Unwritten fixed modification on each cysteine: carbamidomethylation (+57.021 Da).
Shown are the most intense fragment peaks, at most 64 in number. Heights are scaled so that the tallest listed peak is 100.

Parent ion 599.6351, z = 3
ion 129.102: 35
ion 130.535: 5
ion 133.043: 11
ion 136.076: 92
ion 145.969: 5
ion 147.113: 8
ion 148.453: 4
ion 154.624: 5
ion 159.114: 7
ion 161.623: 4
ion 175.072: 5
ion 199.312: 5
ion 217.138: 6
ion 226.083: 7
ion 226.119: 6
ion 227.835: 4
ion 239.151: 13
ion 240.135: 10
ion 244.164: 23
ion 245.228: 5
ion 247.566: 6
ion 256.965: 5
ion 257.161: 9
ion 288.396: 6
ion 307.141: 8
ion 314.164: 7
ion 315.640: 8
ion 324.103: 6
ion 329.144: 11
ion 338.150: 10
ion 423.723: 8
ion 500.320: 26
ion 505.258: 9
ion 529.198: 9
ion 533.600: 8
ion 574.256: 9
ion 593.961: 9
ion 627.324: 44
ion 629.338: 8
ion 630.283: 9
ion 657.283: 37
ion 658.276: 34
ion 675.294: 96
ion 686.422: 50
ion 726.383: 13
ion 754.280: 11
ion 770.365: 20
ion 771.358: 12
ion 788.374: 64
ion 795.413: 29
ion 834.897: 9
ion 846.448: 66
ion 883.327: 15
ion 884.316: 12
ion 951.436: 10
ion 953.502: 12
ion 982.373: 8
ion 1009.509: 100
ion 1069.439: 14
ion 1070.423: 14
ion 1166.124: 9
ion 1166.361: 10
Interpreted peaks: 129.10 y1-H2O, 133.04 immonium C(cam), 136.08 immonium Y, 147.11 y1, 240.14 b2-H2O, 244.16 y2, 257.16 internal QK, 329.14 b6-H2O²⁺, 338.15 b6²⁺, 423.72 y7²⁺, 500.32 y4, 505.26 y8²⁺, 593.96 p-NH3³⁺, 657.28 b6-H2O, 658.28 b6-NH3, 675.29 b6, 686.42 y6, 770.37 y13²⁺, 771.36 b7-NH3, 788.37 b7, 834.90 y14²⁺, 846.45 y7, 951.44 b8, 1009.51 y8
Proposed sequence: KEDSNTIYCSVQKPK - 99%
Calculated mass: 1795.8774 Da | Precursor mass error: +3.3 ppm | Intensity explained: 68% | Cleavages seen: 9 of 14 | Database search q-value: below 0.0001 | Protein: T-lymphocyte surface antigen Ly-9 (Ly9, Q01965) | Position in protein: 618-632 | Taxon: Mus musculus | Neutral mass: 1795.883 Da

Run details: The biological material was derived from Mus musculus. The sample: strain: CT26; tumor type: colorectal cancer; extract: membrane-enriched fraction. Peptides were generated by digestion with trypsin. Acquired on Q Exactive with HCD.